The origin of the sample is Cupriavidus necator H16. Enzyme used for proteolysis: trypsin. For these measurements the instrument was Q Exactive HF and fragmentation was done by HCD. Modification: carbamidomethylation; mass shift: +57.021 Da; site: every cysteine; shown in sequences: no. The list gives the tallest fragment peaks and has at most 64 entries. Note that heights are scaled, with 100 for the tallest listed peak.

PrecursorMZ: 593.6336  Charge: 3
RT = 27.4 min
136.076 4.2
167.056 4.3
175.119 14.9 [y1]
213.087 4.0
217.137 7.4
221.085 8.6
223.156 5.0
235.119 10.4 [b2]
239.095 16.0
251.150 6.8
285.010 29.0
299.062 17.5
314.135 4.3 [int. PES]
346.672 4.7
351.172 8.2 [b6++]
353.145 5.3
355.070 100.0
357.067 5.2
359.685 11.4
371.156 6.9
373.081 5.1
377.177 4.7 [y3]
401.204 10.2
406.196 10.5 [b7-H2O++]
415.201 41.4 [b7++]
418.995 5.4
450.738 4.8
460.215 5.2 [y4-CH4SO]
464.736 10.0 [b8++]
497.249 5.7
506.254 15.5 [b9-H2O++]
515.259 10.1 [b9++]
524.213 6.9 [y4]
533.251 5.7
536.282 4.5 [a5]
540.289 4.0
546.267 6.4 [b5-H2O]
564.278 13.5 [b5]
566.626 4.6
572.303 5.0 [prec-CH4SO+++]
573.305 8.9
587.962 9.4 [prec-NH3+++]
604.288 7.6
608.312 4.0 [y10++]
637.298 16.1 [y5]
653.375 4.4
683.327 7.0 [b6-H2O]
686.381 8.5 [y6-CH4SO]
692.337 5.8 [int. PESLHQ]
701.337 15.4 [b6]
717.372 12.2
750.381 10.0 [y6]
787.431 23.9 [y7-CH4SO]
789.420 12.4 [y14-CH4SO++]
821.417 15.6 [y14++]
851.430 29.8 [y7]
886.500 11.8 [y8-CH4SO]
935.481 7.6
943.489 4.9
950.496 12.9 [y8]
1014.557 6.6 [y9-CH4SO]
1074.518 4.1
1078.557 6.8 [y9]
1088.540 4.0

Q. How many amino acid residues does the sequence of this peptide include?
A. It has 15 residues.

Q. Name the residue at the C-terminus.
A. R (arginine).

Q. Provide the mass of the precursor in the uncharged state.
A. Using (m/z − 1.00728) × 3, the mass is 1777.879 Da.

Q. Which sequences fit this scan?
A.
#1 HPESLHQVTILM(+15.99)SDR, 99%

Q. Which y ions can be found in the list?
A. y1, y3, y4, y5, y6, y7, y8, y9, y10 and y14.

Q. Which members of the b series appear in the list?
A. b2, b5, b6, b7, b8 and b9.

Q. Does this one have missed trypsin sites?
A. There are none.

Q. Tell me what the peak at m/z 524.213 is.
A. The ion observed at m/z 524.213 is y4. It represents the last 4 residues (MSDR), charge 1+.